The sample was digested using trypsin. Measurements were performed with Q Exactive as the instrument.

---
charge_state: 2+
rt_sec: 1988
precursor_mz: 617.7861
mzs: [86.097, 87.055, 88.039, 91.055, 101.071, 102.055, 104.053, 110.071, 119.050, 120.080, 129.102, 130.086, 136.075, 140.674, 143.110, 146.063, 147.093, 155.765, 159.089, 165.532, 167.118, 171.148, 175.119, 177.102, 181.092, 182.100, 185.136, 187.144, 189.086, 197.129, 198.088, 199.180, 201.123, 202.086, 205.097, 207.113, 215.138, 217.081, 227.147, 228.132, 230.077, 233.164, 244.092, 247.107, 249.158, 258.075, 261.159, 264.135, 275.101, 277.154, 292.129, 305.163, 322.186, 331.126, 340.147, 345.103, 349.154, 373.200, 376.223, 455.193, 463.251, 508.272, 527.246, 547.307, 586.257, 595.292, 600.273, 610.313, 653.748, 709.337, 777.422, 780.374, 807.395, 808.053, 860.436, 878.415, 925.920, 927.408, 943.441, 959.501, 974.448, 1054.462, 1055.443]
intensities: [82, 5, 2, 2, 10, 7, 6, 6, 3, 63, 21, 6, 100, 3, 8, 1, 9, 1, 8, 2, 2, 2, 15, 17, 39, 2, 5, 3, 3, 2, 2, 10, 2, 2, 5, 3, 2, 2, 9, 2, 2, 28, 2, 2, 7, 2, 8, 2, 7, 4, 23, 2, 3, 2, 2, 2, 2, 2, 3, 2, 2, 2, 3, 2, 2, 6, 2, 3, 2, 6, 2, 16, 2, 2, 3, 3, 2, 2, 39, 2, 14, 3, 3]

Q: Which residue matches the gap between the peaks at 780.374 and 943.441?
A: They sit 163.067 apart, and that matches tyrosine (Y) (residue mass 163.063).

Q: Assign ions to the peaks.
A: 175.119 y1 +R; 322.186 y2 +F; 508.272 y3 +W; 595.292 y4 +S; 709.337 y5 +N; 780.374 y6 +A; 943.441 y7 +Y; 292.129 b2 +YQ; 455.193 b3 +Y; 305.163 y2-NH3; 1054.462 y8-NH3; 527.246 y8-H2O^2; 275.101 b2-NH3; 264.135 a2; 87.055 imm N; 101.071 imm Q; 120.080 imm F; 136.075 imm Y

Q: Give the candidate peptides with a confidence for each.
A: YQYANSWFR (0.99)

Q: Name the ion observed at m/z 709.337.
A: The ion at m/z 709.337 is y5, corresponding to the last 5 residues (NSWFR), charge 1+.

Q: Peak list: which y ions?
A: y1, y2, y3, y4, y5, y6 and y7.